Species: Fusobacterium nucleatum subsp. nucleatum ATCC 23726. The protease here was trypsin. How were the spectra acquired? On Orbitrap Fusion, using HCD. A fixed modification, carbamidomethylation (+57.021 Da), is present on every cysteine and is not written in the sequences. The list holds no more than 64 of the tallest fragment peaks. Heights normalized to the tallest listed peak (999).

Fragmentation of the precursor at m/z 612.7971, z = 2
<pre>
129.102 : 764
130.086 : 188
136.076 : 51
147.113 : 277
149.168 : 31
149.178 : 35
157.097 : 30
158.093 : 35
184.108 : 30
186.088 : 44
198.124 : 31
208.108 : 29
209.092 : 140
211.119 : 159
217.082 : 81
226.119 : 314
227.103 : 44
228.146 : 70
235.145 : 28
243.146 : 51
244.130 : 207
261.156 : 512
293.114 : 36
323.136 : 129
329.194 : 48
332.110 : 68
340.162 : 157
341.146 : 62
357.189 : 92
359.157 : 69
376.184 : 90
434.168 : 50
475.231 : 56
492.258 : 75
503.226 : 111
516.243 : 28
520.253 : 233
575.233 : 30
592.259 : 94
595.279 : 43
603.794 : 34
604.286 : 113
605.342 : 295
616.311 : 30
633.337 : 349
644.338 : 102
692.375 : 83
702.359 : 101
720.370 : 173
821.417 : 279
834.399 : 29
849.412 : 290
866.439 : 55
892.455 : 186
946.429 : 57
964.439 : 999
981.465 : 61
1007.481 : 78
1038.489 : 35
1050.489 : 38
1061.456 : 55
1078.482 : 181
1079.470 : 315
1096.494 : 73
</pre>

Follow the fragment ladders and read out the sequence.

Precursor m/z = 612.7971, charge = 2+, neutral mass = 1223.580 Da.

y ladder, read from the C-terminal end, beginning with water plus a proton (19.018):
y1 147.113: +128.095 = K
y2 261.156: +114.043 = N
y3 376.184: +115.028 = D
y5 592.259: +216.075 = tentatively D + T, or E + S, order unknown
Step from the last y ion to MH+: 632.33 = a gap (residues unknown)

The b series goes from the N-terminus, and its starting value is a proton (1.007):
b2 228.146: +227.139 = tentatively A + R, or L/I + N, or Q + V, order unknown
b3 357.189: +129.043 = E
b4 520.253: +163.064 = Y
b5 633.337: +113.084 = L/I
b6 720.370: +87.033 = S
b7 849.412: +129.042 = E
b8 964.439: +115.027 = D
b9 1078.482: +114.043 = N
Taking water and the last b ion from MH+ leaves 128.09 = K

From these steps alone: [gap 227.139]EYLSEDNK. I and L are not distinguished.

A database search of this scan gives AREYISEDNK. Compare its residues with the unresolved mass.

227.139: AR, 227.138 by calculation
The whole peptide comes to 1223.578 Da, against 1223.580 measured.

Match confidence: 99%
Ions assigned: 147.11 = y1, 261.16 = y2, 376.18 = y3, 592.26 = y5, 228.15 = b2, 357.19 = b3, 520.25 = b4, 633.34 = b5, 720.37 = b6, 849.41 = b7, 964.44 = b8, 1078.48 = b9, 129.10 = y1-H2O, 130.09 = y1-NH3, 243.15 = y2-H2O, 244.13 = y2-NH3, 359.16 = y3-NH3, 575.23 = y5-NH3, 211.12 = b2-NH3, 340.16 = b3-NH3, 503.23 = b4-NH3, 616.31 = b5-NH3, 702.36 = b6-H2O, 946.43 = b8-H2O, 1061.46 = b9-NH3, 329.19 = a3, 492.26 = a4, 605.34 = a5, 692.38 = a6, 821.42 = a7, 1050.49 = a9, 603.79 = p-H2O 2+, 604.29 = p-NH3 2+, 217.08 = internal SE, 293.11 = internal EY, 332.11 = internal SED, 136.08 = imm(Y)